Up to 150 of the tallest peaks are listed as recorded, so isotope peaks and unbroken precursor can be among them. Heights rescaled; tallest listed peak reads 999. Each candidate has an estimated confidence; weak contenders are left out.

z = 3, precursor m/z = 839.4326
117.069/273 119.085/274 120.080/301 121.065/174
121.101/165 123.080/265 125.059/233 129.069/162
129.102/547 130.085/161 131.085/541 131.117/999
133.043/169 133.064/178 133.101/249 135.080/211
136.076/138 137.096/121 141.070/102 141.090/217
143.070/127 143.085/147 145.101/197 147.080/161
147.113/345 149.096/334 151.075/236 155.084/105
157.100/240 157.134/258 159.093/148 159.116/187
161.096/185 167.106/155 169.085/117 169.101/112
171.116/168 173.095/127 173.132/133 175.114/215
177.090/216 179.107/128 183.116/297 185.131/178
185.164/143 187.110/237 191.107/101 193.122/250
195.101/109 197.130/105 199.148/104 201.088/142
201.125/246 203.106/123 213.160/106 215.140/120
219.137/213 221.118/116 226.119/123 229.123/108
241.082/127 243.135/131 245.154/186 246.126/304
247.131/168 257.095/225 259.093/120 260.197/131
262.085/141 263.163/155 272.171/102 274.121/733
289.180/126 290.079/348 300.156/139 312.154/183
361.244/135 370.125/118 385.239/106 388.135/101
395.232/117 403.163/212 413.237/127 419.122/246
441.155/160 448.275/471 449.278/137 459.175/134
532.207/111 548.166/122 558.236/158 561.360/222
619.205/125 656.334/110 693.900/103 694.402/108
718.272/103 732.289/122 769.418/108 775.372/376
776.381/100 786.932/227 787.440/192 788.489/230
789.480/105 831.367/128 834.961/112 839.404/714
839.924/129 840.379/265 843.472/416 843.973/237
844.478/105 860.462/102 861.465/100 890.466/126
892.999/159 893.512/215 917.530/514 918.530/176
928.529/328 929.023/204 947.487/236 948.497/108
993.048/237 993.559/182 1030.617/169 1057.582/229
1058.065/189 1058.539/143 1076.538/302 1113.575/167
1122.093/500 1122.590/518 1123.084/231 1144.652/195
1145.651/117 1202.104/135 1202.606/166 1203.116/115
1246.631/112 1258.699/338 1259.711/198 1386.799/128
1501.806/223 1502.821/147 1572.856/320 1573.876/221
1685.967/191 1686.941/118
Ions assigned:
- 147.113: y1+ +K
- 260.197: y2+ +L
- 361.244: y3+ +T
- 448.275: y4+ +S
- 561.360: y5+ +I
- 788.489: y7+ +NL
- 917.530: y8+ +E
- 1030.617: y9+ +I
- 1144.652: y10+ +N
- 1258.699: y11+ +N
- 1386.799: y12+ +K
- 693.900: y12++
- 1501.806: y13+ +D
- 1572.856: y14+ +A
- 786.932: y14++
- 843.472: y15++ +I
- 892.999: y16++ +V
- 928.529: y17++ +A
- 993.048: y18++ +E
- 1057.582: y19++ +E
- 1122.093: y20++ +E
- 1202.104: y21++ +C[+57.0215]
- 274.121: b2+ +LC[+57.0215]
- 403.163: b3+ +E
- 532.207: b4+ +E
- 732.289: b6+ +EA
- 129.102: y1-H2O+
- 130.085: y1-NH3+
- 834.961: y15-NH3++
- 1113.575: y20-NH3++
- 246.126: a2+
- 300.156: int. EAV
- 370.125: int. EEE-H2O
- 388.135: int. EEE
- 413.237: int. EAVI
- 419.122: int. C[+57.0215]EE
- 459.175: int. EEEA
- 548.166: int. C[+57.0215]EEE
- 133.043: imm. C(cam)
- 449.278: y4+ 13C
- 694.402: y12++ 13C
- 787.440: y14++ 13C
- 843.973: y15++ 13C
- 844.478: y15++ 13C2
- 918.530: y8+ 13C
- 929.023: y17++ 13C
- 1122.590: y20++ 13C
- 1123.084: y20++ 13C2
- 1145.651: y10+ 13C
- 1202.606: y21++ 13C
- 1203.116: y21++ 13C2
- 1259.711: y11+ 13C
- 1502.821: y13+ 13C
Sequence: LC[+57.0215]EEEAVIADKNNIENLISTLK
Posterior probability: 90%
PTMs: carbamidomethylation on C2 | Formula: C107H182N28O39S | Calculated mass: 2515.2840 Da | Precursor error: -3.2 ppm | Matched intensity: 40% | Taxon: Homo sapiens | Observed mass: 2515.276 Da

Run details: The sample was prepared from Homo sapiens. Conditions of this sample: material: integrin adhesion complexes from keratinocytes; time: 72 h culture; extract: DTBP-crosslinked integrin adhesion complex isolation, in-gel trypsin digestion. The protease here was trypsin. The mass spectrometer used for acquisition was Q Exactive HF.